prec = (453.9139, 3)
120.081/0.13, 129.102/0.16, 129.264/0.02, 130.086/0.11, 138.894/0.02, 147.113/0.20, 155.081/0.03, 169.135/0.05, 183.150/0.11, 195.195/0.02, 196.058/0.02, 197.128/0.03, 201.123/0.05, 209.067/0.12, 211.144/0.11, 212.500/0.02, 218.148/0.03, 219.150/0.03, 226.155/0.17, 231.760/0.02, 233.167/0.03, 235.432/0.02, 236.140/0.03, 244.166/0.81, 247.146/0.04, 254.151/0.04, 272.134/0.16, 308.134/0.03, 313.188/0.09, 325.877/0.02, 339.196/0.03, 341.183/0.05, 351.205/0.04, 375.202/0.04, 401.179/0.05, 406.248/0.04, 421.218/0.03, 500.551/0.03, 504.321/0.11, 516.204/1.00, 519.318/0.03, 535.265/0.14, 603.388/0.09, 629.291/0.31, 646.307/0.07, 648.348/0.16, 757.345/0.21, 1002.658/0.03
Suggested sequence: RN[Deamidated]EDLQVFIPK
Est. probability: 99%
Modifications: deamidation on N2
Formula: C61H98N16O19
Calculated mass: 1358.7194 Da
Precursor mass error: +0.3 ppm
Explained intensity: 74%
Bond coverage: 8 of 10
From protein: Juvenile hormone esterase-like isoform X1 (LOC113498447, A0A7E5W0T6)
Residues: 342-352
Organism: Trichoplusia ni
Measured neutral mass: 1358.720 Da
Annotation:
147.113 → y1
244.166 → y2
504.321 → y4
603.388 → y5
272.134 → b2
401.179 → b3
516.204 → b4
629.291 → b5
757.345 → b6
129.102 → y1-H2O
130.086 → y1-NH3
226.155 → y2-H2O
183.150 → int(IP-CO)
211.144 → int(IP)
219.150 → int(VF-CO)
247.146 → int(VF)
375.202 → int(QVF)
120.081 → immonium F

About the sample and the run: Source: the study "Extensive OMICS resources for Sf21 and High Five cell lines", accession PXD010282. The study's record names Spodoptera frugiperda and Trichoplusia ni. Recorded for this sample: strain: High Five; material: cells; extract: tryptic peptides, high pH reversed-phase prefractionated; method: MaxQuant Andromeda peak list, HCD FTMS. The proteins were cleaved with trypsin. The peak lists were processed by MaxQuant, which moves fragments of known charge to their 1+ m/z.